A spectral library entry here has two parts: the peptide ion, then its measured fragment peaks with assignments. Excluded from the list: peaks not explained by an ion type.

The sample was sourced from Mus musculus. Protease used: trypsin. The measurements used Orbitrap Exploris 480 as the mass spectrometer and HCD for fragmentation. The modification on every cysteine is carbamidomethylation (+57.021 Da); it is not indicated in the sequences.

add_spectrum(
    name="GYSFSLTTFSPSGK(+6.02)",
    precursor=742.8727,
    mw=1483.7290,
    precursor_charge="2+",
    data=[
    (120.081, 73, "immonium F"),
    (135.123, 16, "y1-H2O+"),
    (136.076, 74, "immonium Y"),
    (153.134, 9, "y1+"),
    (193.097, 83, "a2+"),
    (207.113, 32, "internal SF-CO"),
    (210.155, 14, "y2+"),
    (221.092, 40, "b2+"),
    (235.108, 21, "internal SF"),
    (290.114, 28, "b3-H2O+"),
    (297.188, 9, "y3+"),
    (304.133, 11, "internal SFS-H2O"),
    (308.126, 35, "b3+"),
    (322.142, 10, "internal SFS"),
    (376.232, 10, "y4-H2O+"),
    (394.240, 96, "y4+"),
    (455.194, 9, "b4+"),
    (481.273, 51, "y5+"),
    (628.343, 31, "y6+"),
    (729.391, 47, "y7+"),
    (830.435, 100, "y8+"),
    (943.524, 47, "y9+"),
    (1012.548, 13, "y10-H2O+"),
    (1030.553, 73, "y10+"),
    (1177.625, 23, "y11+"),
    (1264.647, 21, "y12+")
]
)
Match confidence: 99%

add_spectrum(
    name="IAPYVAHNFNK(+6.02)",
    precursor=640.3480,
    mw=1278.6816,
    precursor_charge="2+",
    data=[
    (110.071, 11, "immonium H"),
    (120.081, 11, "immonium F"),
    (135.123, 27, "y1-H2O+"),
    (136.076, 19, "immonium Y"),
    (136.107, 8, "y1-NH3+"),
    (141.103, 6, "internal AP-CO"),
    (153.133, 15, "y1+"),
    (157.134, 38, "a2+"),
    (169.097, 6, "internal AP"),
    (185.129, 18, "b2+"),
    (233.129, 63, "internal PY-CO"),
    (250.150, 5, "y2-NH3+"),
    (252.110, 5, "internal HN"),
    (261.123, 58, "internal PY"),
    (267.176, 13, "y2+"),
    (323.147, 6, "internal AHN"),
    (332.160, 4, "internal APY"),
    (360.191, 24, "internal PYV"),
    (414.246, 6, "y3+"),
    (418.231, 4, "y7++"),
    (422.216, 5, "internal VAHN"),
    (431.231, 6, "internal APYV"),
    (499.763, 12, "y8++"),
    (528.286, 20, "y4+"),
    (539.772, 12, "y9-NH3++"),
    (548.288, 100, "y9++"),
    (568.293, 11, "internal PYVAH"),
    (583.804, 14, "y10++"),
    (648.323, 8, "y5-NH3+"),
    (665.348, 43, "y5+"),
    (682.331, 11, "internal PYVAHN"),
    (736.384, 73, "y6+"),
    (818.421, 10, "y7-NH3+"),
    (835.453, 73, "y7+"),
    (981.496, 7, "y8-NH3+"),
    (998.516, 43, "y8+"),
    (1095.569, 40, "y9+"),
    (1166.609, 4, "y10+")
]
)
Match confidence: 99%